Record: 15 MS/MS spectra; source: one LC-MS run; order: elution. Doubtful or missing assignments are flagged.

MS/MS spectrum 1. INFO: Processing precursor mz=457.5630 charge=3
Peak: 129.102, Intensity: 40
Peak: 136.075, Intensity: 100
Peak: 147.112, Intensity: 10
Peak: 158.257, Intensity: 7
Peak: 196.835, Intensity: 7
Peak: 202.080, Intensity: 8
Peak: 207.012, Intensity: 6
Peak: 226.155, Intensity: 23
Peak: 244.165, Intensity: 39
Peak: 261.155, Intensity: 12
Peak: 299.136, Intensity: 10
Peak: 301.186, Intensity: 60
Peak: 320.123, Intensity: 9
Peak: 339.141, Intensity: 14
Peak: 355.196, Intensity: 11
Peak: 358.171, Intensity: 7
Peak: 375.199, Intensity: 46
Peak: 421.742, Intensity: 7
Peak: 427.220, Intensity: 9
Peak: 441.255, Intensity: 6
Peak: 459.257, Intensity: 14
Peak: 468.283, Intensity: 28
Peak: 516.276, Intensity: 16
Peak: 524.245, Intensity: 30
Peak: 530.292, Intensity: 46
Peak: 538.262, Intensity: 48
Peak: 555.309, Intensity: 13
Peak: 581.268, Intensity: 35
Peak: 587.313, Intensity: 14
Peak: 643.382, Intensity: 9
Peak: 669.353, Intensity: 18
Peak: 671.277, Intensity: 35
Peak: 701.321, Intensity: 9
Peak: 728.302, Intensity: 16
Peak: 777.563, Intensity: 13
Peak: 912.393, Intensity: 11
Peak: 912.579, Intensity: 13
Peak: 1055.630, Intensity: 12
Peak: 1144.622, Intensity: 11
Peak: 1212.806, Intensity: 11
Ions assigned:
* 147.112 = y1
* 261.155 = y2
* 375.199 = y3
* 538.262 = y4
* 701.321 = y5
* 226.155 = b2
* 355.196 = b3
* 468.283 = b4
* 555.309 = b5
* 669.353 = b6
* 129.102 = y1-H2O
* 358.171 = y3-NH3
* 427.220 = internal PEIS
* 136.075 = Y immonium
Proposed sequence: KPEISNYYNNK via the M+1 peak
Assignment confidence: 99%
Bonds covered: 9 of 10
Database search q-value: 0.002
Protein's organism: Paramecium tetraurelia

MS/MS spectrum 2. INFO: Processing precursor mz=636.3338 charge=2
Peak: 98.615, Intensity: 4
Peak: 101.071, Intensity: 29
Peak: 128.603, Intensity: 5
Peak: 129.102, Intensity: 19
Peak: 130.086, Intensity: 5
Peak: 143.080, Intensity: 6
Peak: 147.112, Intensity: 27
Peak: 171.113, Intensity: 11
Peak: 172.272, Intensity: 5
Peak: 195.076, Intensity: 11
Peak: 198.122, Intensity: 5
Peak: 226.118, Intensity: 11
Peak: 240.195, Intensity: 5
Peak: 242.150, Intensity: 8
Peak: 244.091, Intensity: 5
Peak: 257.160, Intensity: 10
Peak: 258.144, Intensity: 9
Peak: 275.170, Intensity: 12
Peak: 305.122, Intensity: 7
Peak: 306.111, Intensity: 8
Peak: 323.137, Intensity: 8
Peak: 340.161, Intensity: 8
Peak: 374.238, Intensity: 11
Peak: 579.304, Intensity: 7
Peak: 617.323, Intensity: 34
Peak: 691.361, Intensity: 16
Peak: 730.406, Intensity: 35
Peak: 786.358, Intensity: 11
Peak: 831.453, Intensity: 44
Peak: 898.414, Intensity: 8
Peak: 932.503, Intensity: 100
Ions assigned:
* 147.112 = y1
* 275.170 = y2
* 374.238 = y3
* 617.323 = y5
* 730.406 = y6
* 831.453 = y7
* 932.503 = y8
* 579.304 = y10²⁺
* 340.161 = b3
* 898.414 = b8
* 129.102 = y1-H2O
* 130.086 = y1-NH3
* 257.160 = y2-H2O
* 258.144 = y2-NH3
* 195.076 = b2-NH3
* 323.137 = b3-NH3
* 198.122 = internal PQ-CO
* 226.118 = internal PQ
* 244.091 = internal N[Deamidated]Q
* 101.071 = Q immonium
Proposed sequence: NPQTTLN[Deamidated]QVQK
Assignment confidence: 55%
Other contenders: NPQTTLNQ[Deamidated]VQK (confidence 45%)
These differ only in where the modification sits.

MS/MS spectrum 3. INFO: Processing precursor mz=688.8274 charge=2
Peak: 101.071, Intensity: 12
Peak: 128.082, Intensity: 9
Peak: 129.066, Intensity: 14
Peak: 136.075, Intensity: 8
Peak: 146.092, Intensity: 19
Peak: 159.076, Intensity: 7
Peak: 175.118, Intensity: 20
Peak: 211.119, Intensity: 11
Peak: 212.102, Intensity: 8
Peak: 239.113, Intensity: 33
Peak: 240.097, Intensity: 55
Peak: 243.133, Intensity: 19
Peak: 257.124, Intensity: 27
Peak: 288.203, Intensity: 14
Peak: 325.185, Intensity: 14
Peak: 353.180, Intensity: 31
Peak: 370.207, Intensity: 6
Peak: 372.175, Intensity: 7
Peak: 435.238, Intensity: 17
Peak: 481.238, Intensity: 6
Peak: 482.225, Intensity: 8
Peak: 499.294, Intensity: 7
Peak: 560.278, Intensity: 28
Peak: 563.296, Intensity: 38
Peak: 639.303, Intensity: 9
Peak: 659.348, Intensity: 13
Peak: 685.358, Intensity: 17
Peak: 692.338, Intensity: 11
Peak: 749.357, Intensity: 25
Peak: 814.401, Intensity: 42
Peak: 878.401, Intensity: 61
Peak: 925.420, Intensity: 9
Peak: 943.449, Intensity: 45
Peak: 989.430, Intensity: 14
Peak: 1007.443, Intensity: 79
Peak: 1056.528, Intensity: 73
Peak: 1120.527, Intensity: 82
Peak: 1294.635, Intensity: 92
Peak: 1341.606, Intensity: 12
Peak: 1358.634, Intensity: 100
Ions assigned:
* 175.118 = y1
* 288.203 = y2
* 435.238 = y3
* 563.296 = y4
* 749.357 = y5
* 878.401 = y6
* 1007.443 = y7
* 1120.527 = y8
* 257.124 = b2
* 370.207 = b3
* 499.294 = y4-CH4SO
* 685.358 = y5-CH4SO
* 814.401 = y6-CH4SO
* 943.449 = y7-CH4SO
* 989.430 = y7-H2O
* 1056.528 = y8-CH4SO
* 239.113 = b2-H2O
* 240.097 = b2-NH3
* 353.180 = b3-NH3
* 481.238 = b4-H2O
* 482.225 = b4-NH3
* 101.071 = a1
* 243.133 = internal LE
* 372.175 = internal LEE
Proposed sequence: QQLEEE[Carbamidomethyl]QM[Oxidation]LR
Assignment confidence: 55%
Other contenders: QQLEE[Carbamidomethyl]EQM[Oxidation]LR (confidence 20%); another sequence or form (confidence 25%)
These differ only in where the modification sits.

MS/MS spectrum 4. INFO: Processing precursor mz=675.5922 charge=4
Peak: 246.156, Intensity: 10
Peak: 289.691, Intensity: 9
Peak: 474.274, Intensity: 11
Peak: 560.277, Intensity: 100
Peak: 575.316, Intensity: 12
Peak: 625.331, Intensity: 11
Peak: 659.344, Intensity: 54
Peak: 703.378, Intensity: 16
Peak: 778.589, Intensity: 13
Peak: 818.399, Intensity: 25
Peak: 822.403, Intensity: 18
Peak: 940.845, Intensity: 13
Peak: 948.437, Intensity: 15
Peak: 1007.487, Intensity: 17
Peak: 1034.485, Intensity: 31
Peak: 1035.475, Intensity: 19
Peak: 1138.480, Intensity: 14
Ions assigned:
* 246.156 = y2
* 474.274 = y4
* 575.316 = y5
* 703.378 = y6
* 818.399 = y7
* 1034.485 = y9
* 625.331 = b5-NH3
Proposed sequence: QKEQKPNQLISQNQSEDQTDIAR via the M+1 peak
Assignment confidence: 90%
Bonds covered: 6 of 22
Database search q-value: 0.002
Protein's organism: Paramecium tetraurelia

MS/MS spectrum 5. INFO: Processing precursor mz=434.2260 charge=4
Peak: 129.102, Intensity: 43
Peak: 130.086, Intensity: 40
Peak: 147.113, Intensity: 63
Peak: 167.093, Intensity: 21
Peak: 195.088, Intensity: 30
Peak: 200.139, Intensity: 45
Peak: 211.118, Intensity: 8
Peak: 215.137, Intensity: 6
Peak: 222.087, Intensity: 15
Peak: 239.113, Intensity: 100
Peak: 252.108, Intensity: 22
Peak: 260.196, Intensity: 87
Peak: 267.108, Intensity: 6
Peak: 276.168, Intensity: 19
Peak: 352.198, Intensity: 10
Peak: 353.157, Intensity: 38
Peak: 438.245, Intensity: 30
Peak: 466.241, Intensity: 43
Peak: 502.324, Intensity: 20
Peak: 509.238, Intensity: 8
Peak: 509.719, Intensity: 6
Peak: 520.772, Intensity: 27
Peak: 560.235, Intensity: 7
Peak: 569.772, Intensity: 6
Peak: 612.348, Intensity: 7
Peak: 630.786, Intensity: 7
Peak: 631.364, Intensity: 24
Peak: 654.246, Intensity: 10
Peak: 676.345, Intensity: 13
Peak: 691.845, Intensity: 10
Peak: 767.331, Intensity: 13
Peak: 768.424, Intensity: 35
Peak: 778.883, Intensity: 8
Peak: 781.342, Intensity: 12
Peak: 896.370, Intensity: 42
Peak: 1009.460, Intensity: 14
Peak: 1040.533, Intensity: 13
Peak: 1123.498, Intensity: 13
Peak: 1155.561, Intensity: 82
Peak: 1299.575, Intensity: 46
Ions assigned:
* 147.113 = y1
* 260.196 = y2
* 502.324 = y4
* 631.364 = y5
* 768.424 = y6
* 1040.533 = y9
* 520.772 = y9²⁺
* 1155.561 = y10
* 691.845 = y12²⁺
* 215.137 = b2
* 352.198 = b3
* 466.241 = b4
* 129.102 = y1-H2O
* 130.086 = y1-NH3
* 569.772 = y10-NH3²⁺
* 676.345 = b6-H2O
* 438.245 = a4
* 211.118 = internal TH-CO
* 239.113 = internal TH
* 252.108 = internal HN
* 267.108 = internal HE
* 353.157 = internal THN
* 509.238 = internal HELE
Proposed sequence: ITHNIN[Deamidated]GNTHELEIK
Assignment confidence: 98%
Bonds covered: 10 of 14
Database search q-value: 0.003

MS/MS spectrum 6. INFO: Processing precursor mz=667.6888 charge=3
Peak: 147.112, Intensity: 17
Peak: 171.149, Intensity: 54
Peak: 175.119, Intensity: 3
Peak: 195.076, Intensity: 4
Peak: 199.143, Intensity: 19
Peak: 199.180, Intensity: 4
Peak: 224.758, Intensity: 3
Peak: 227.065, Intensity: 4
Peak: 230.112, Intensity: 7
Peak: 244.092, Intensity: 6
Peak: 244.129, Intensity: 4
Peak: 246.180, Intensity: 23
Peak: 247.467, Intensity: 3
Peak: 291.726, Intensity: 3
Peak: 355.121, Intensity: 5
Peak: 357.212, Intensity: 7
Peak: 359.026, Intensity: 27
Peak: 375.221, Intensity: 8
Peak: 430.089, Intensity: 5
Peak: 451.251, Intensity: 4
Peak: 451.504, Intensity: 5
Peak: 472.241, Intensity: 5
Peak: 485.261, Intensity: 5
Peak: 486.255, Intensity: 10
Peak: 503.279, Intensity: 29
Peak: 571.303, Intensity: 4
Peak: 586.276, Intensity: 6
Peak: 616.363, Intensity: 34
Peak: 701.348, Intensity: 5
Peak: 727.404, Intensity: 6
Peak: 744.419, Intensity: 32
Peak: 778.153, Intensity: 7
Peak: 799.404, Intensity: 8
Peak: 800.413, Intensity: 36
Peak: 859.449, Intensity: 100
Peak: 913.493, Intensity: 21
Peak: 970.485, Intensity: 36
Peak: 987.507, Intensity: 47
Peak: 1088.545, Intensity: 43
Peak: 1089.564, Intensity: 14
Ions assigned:
* 147.112 = y1
* 246.180 = y2
* 375.221 = y3
* 503.279 = y4
* 616.363 = y5
* 744.419 = y6
* 859.449 = y7
* 987.507 = y8
* 1088.545 = y9
* 199.143 = b2
* 571.303 = b5
* 800.413 = b7
* 913.493 = b8
* 357.212 = y3-H2O
* 486.255 = y4-NH3
* 970.485 = y8-NH3
* 171.149 = a2
* 230.112 = internal TQ
* 244.092 = internal QD
* 244.129 = internal DK
* 472.241 = internal VDKQ[Deamidated]
Proposed sequence: VVDKQ[Deamidated]TQLTQDQIQEVK
Assignment confidence: 85%
Other contenders: VVDKQTQ[Deamidated]LTQDQIQEVK (confidence 5%)
These differ only in where the modification sits.
Bonds covered: 12 of 16
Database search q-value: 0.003
Protein's organism: Paramecium tetraurelia

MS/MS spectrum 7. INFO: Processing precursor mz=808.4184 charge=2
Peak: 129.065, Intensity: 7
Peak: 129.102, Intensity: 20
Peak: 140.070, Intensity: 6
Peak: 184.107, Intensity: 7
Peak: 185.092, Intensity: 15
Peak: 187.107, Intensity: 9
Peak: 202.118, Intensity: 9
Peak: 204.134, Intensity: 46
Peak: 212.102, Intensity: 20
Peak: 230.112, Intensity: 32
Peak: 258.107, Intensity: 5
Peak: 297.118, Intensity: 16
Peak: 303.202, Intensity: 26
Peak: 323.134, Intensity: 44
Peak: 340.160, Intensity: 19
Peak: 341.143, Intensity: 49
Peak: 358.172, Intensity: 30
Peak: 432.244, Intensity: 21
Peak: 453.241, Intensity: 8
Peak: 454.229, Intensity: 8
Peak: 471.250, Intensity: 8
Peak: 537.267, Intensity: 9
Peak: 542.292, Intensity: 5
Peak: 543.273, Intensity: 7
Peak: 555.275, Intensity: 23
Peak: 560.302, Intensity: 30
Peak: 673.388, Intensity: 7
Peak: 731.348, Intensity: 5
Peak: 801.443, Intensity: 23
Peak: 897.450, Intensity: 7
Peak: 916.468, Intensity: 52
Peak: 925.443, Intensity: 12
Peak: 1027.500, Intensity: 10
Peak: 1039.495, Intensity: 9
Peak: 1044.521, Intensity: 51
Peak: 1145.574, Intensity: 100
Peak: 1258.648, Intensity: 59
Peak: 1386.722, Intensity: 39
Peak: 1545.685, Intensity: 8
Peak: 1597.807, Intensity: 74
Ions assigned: none
Proposed sequence: unassigned

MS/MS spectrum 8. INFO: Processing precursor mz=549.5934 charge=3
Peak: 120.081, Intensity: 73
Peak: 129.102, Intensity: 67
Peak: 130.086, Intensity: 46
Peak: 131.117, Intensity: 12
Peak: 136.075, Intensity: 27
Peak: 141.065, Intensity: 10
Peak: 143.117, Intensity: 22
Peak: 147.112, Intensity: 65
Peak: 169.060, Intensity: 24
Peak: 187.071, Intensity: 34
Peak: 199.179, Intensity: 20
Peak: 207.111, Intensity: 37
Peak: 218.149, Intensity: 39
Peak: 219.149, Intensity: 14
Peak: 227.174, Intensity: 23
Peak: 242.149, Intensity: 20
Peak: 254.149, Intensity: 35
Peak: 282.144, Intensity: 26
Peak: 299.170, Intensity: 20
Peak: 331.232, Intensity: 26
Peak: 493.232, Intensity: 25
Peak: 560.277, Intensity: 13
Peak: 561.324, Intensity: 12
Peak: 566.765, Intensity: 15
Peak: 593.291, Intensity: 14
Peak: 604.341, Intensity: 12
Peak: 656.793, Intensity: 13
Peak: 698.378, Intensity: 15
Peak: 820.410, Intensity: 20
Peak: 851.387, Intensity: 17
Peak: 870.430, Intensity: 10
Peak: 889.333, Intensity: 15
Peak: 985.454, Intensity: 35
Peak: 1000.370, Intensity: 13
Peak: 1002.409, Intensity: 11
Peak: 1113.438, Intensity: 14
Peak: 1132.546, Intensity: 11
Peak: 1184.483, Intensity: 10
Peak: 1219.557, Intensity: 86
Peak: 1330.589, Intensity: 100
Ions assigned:
* 147.112 = y1
* 218.149 = y2
* 331.232 = y3
* 561.324 = y5
* 698.378 = y6
* 870.430 = y7
* 985.454 = y8
* 493.232 = y8²⁺
* 566.765 = y9²⁺
* 1219.557 = y10
* 187.071 = b2
* 129.102 = y1-H2O
* 130.086 = y1-NH3
* 1330.589 = y11-NH3
* 169.060 = b2-H2O
* 282.144 = b3-H2O
* 242.149 = internal LQ
* 299.170 = internal GLQ
* 120.081 = F immonium
Proposed sequence: EGLQSFDD[Carbamidomethyl]HTELAK
Assignment confidence: 65%
Other contenders: EGLQSFDDH[Carbamidomethyl]TELAK (confidence 5%); another sequence or form (confidence 30%)
These differ only in where the modification sits.

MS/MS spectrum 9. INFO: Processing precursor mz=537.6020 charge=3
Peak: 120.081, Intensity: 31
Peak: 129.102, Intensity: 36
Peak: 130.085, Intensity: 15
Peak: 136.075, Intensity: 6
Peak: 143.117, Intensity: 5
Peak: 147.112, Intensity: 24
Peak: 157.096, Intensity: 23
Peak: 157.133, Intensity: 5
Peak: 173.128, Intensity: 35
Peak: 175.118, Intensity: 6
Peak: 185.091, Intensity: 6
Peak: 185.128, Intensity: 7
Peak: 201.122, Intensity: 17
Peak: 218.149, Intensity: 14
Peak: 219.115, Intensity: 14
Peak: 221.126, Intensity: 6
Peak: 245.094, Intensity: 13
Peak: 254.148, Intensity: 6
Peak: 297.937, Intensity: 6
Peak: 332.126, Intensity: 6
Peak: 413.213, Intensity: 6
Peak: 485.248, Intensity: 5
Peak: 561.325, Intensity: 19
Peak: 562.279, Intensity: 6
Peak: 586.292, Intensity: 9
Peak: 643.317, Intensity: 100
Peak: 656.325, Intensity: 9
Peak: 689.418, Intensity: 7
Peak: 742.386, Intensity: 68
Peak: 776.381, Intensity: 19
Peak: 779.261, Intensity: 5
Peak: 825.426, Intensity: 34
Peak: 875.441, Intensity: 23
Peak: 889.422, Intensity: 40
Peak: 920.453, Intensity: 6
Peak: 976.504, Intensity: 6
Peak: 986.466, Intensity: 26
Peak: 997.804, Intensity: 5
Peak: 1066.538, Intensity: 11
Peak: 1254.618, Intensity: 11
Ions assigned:
* 147.112 = y1
* 218.149 = y2
* 561.325 = y5
* 689.418 = y6
* 976.504 = y8
* 562.279 = y9²⁺
* 656.325 = y11²⁺
* 129.102 = y1-H2O
* 130.085 = y1-NH3
* 201.122 = y2-NH3
* 120.081 = F immonium
Proposed sequence: EGLSTFDD[Carbamidomethyl]KTELAK
Assignment confidence: 35%
Other contenders: EGLSTFD[Carbamidomethyl]DKTELAK (confidence 35%); another sequence or form (confidence 30%)
These differ only in where the modification sits.

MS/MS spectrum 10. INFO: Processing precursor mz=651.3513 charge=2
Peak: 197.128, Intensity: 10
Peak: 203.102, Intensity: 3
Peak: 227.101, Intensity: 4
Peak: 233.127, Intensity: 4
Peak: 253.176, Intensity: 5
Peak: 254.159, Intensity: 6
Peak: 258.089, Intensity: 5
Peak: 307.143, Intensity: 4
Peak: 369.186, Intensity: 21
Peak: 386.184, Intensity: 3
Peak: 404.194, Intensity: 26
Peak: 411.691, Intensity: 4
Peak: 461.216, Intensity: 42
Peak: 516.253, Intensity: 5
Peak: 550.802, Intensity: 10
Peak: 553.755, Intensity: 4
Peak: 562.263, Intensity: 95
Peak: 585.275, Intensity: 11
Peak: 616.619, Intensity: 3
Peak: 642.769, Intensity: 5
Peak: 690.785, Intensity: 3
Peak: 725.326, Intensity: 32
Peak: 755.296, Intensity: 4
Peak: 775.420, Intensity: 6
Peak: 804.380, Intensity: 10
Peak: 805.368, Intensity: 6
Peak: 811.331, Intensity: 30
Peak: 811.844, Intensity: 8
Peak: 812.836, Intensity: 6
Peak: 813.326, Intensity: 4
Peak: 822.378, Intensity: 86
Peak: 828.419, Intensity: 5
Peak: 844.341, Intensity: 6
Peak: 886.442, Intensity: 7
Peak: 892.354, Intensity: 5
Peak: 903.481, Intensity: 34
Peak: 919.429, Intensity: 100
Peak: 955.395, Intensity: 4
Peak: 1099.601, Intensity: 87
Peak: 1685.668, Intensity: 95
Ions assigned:
* 775.420 = y6
* 903.481 = y7
* 1099.601 = y9
* 203.102 = b2
* 886.442 = y7-NH3
Proposed sequence: TTPVQTD[Carbamidomethyl]IEIK
Assignment confidence: 20%
Other contenders: TTPVQTDIE[Carbamidomethyl]IK (confidence 20%); another sequence or form (confidence 60%)
These differ only in where the modification sits.

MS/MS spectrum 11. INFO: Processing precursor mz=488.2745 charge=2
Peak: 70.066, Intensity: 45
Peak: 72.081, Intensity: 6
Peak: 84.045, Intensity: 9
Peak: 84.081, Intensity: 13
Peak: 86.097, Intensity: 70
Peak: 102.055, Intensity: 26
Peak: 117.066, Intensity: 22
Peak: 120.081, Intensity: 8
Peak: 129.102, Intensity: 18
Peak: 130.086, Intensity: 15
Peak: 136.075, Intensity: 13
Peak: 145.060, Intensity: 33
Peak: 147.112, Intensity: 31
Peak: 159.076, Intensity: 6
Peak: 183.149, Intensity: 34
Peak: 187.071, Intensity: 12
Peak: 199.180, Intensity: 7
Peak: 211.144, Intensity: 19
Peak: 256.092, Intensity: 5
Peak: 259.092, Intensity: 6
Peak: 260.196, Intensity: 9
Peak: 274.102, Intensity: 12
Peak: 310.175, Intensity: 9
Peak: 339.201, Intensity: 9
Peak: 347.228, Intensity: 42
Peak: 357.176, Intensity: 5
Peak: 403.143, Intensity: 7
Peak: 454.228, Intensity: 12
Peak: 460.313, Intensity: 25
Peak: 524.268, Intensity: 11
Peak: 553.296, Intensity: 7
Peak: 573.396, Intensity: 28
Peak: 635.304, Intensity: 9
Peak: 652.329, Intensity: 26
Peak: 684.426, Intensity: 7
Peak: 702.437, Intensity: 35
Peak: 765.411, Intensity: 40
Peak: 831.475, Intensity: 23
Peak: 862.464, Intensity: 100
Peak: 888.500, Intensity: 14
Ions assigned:
* 147.112 = y1
* 260.196 = y2
* 347.228 = y3
* 460.313 = y4
* 573.396 = y5
* 702.437 = y6
* 831.475 = y7
* 888.500 = y8
* 145.060 = b2
* 274.102 = b3
* 403.143 = b4
* 129.102 = y1-H2O
* 130.086 = y1-NH3
* 684.426 = y6-H2O
* 256.092 = b3-H2O
* 117.066 = a2
* 159.076 = internal GE-CO
* 187.071 = internal GE
* 259.092 = internal EE
* 84.045 = E-H2O immonium
* 84.081 = K-NH3 immonium
* 86.097 = L/I immonium
* 102.055 = E immonium
Proposed sequence: SGEELISLK
Assignment confidence: 90%
Bonds covered: 8 of 8

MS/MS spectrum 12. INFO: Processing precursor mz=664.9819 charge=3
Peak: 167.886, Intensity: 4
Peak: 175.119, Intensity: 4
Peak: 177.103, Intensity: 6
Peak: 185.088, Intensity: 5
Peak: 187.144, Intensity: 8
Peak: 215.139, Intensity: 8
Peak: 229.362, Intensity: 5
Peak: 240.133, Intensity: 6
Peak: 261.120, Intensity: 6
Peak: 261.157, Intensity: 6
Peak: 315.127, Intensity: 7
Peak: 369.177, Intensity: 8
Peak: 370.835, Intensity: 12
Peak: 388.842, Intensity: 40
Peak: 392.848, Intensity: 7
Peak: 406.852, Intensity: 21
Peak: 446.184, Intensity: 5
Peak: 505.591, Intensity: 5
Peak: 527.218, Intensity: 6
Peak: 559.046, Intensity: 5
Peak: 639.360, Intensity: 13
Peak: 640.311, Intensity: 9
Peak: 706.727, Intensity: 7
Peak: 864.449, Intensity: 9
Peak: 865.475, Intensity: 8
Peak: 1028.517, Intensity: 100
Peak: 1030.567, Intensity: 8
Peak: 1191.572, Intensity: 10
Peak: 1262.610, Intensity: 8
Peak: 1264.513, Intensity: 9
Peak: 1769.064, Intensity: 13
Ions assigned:
* 261.157 = y2
* 639.360 = y5
* 1028.517 = y8
* 1191.572 = y9
* 1262.610 = y10
* 369.177 = b4-H2O
* 640.311 = internal PYEHI
Proposed sequence: N[Deamidated]GLTTQDAYPYEHIQNK
Assignment confidence: 85%
Other contenders: another sequence or form (confidence 15%)
Bonds covered: 5 of 16
Protein's organism: Paramecium tetraurelia

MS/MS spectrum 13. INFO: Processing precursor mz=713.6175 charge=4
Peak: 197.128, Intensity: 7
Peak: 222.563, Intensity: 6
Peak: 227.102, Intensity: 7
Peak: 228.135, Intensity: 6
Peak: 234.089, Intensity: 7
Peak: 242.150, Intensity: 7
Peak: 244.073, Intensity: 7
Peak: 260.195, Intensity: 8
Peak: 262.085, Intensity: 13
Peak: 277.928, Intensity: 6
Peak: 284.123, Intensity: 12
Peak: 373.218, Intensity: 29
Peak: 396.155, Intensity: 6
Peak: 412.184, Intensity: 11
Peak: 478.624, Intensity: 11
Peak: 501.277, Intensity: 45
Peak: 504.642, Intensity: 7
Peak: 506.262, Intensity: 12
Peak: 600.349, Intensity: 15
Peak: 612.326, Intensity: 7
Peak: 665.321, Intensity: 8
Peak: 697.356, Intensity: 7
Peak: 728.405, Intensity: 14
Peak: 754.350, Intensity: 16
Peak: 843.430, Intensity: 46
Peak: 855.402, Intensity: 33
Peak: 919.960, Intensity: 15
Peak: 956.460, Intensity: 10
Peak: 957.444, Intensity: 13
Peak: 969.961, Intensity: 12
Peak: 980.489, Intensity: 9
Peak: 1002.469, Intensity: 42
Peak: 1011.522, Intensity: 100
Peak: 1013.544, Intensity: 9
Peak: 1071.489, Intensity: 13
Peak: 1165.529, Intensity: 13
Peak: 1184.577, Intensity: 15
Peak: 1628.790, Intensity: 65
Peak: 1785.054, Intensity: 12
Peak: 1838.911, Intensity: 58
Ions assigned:
* 373.218 = y3
* 501.277 = y4
* 600.349 = y5
* 728.405 = y6
* 843.430 = y7
* 1011.522 = y9
* 506.262 = y9²⁺
* 1628.790 = b14
* 1838.911 = b16
* 919.960 = b16²⁺
* 227.102 = internal EP
* 228.135 = internal QV
* 284.123 = internal EPG
* 412.184 = internal PADQ
Proposed sequence: TPTEQDRKEPGFLEPLPADQVQPTR via the M+2 peak
Assignment confidence: 90%
Bonds covered: 7 of 24
Protein's organism: Paramecium tetraurelia

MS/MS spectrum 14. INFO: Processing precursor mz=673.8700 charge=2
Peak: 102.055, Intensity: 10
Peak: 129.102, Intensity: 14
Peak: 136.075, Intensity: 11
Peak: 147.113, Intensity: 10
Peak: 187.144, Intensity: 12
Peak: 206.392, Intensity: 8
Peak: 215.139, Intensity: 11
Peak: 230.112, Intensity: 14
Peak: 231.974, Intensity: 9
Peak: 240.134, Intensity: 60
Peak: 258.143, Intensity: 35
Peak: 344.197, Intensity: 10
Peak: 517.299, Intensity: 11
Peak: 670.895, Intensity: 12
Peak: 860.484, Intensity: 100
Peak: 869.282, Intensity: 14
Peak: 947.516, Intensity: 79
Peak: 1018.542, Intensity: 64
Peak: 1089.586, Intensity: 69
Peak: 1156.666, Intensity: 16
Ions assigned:
* 147.113 = y1
* 517.299 = y4
* 860.484 = y7
* 947.516 = y8
* 1018.542 = y9
* 1089.586 = y10
* 258.143 = b3
* 129.102 = y1-H2O
* 240.134 = b3-H2O
* 230.112 = internal AAS
* 344.197 = internal PFV
Proposed sequence: ASVAASPFVE[Carbamidomethyl]ALK
Assignment confidence: 70%
Other contenders: another sequence or form (confidence 30%)

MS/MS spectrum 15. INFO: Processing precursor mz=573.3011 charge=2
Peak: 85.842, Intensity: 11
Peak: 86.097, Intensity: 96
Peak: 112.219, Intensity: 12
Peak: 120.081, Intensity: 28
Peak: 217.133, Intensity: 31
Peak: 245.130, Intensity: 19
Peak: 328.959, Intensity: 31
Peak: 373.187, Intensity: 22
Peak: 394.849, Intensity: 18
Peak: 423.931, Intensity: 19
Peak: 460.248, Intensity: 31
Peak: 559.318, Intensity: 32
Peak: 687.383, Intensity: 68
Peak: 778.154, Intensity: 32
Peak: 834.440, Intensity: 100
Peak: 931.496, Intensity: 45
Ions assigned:
* 460.248 = y3
* 559.318 = y4
* 687.383 = y5
* 834.440 = y6
* 931.496 = y7
* 373.187 = internal PFQ
* 86.097 = L/I immonium
* 120.081 = F immonium
Proposed sequence: VDPFQVLD[Carbamidomethyl]R
Assignment confidence: 70%
Other contenders: another sequence or form (confidence 30%)

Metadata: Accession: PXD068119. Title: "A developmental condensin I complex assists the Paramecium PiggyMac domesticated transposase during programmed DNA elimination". The specimen is from Paramecium tetraurelia. The peptides come from proteins digested with trypsin. Mass spectrometer: timsTOF Pro 2.